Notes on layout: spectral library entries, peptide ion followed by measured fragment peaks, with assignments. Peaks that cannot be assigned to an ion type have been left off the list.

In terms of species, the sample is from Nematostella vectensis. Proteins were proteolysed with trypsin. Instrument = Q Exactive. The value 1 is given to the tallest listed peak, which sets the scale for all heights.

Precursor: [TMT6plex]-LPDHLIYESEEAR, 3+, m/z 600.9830
102.055, 0.01 "imm E"
110.071, 0.79 "imm H"
112.087, 0.02 "imm R-NH3"
136.075, 0.06 "imm Y"
158.092, 0.04 "y1-NH3"
175.118, 0.11 "y1"
217.081, 0.02 "internal ES"
229.128, 0.03 "y2-NH3"
230.169, 0.06 "whole tag"
246.155, 0.14 "y2"
249.159, 0.02 "internal IY-CO"
277.153, 0.01 "internal IY"
293.111, 0.02 "internal YE"
315.258, 0.03 "a1"
343.253, 0.11 "b1"
346.123, 0.02 "internal ESE"
375.197, 0.04 "y3"
555.332, 0.56 "b3"
591.271, 0.12 "y5"
664.395, 0.26 "a4"
674.379, 0.07 "b4-H2O"
692.390, 1.00 "b4"
702.303, 0.02 "y6-H2O"
720.313, 0.09 "y6"
777.479, 0.07 "a5"
805.474, 0.16 "b5"
883.375, 0.32 "y7"
918.562, 0.02 "b6"
996.458, 0.24 "y8"
1109.541, 0.05 "y9"
Estimated confidence: 0.99